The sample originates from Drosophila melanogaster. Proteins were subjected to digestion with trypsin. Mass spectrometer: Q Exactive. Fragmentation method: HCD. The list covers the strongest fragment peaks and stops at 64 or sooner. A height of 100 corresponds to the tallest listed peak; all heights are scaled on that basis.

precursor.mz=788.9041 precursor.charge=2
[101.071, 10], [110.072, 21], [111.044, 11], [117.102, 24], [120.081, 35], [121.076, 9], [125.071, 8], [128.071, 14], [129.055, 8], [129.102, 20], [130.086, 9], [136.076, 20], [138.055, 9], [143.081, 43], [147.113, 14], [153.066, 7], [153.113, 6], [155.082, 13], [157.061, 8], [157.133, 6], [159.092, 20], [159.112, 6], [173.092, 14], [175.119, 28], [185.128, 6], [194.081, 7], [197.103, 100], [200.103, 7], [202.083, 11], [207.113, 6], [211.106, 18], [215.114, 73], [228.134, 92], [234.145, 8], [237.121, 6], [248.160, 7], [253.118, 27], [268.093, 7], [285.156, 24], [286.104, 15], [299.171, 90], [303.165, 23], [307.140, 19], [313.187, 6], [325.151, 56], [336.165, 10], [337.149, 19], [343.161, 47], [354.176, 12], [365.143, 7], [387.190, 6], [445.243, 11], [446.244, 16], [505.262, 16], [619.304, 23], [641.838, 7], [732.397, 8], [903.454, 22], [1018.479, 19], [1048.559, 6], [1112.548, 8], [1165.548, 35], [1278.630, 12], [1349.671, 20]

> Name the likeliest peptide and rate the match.
VQAIFDGNINTQEK 0.99

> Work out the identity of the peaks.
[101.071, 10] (immonium Q), [110.072, 21] (?), [111.044, 11] (?), [117.102, 24] (?), [120.081, 35] (immonium F), [121.076, 9] (?), [125.071, 8] (?), [128.071, 14] (?), [129.055, 8] (?), [129.102, 20] (y1-H2O), [130.086, 9] (y1-NH3), [136.076, 20] (?), [138.055, 9] (?), [143.081, 43] (?), [147.113, 14] (y1), [153.066, 7] (?), [153.113, 6] (?), [155.082, 13] (?), [157.061, 8] (?), [157.133, 6] (?), [159.092, 20] (?), [159.112, 6] (?), [173.092, 14] (?), [175.119, 28] (?), [185.128, 6] (?), [194.081, 7] (?), [197.103, 100] (?), [200.103, 7] (?), [202.083, 11] (?), [207.113, 6] (?), [211.106, 18] (b2-NH3), [215.114, 73] (?), [228.134, 92] (b2), [234.145, 8] (?), [237.121, 6] (?), [248.160, 7] (?), [253.118, 27] (?), [268.093, 7] (?), [285.156, 24] (internal GNI), [286.104, 15] (?), [299.171, 90] (b3), [303.165, 23] (?), [307.140, 19] (?), [313.187, 6] (internal QAI), [325.151, 56] (?), [336.165, 10] (?), [337.149, 19] (?), [343.161, 47] (?), [354.176, 12] (?), [365.143, 7] (?), [387.190, 6] (y3-NH3), [445.243, 11] (?), [446.244, 16] (?), [505.262, 16] (y4), [619.304, 23] (y5), [641.838, 7] (?), [732.397, 8] (?), [903.454, 22] (y8), [1018.479, 19] (y9), [1048.559, 6] (?), [1112.548, 8] (?), [1165.548, 35] (y10), [1278.630, 12] (y11), [1349.671, 20] (y12)

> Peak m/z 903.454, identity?
That's y8 at m/z 903.454, in other words the last 8 residues (GNINTQEK), charge 1+.

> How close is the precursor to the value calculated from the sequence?
The mass error is +2.8 ppm, as the calculated m/z is 788.9019.

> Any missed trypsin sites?
No.

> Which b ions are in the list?
b2 and b3.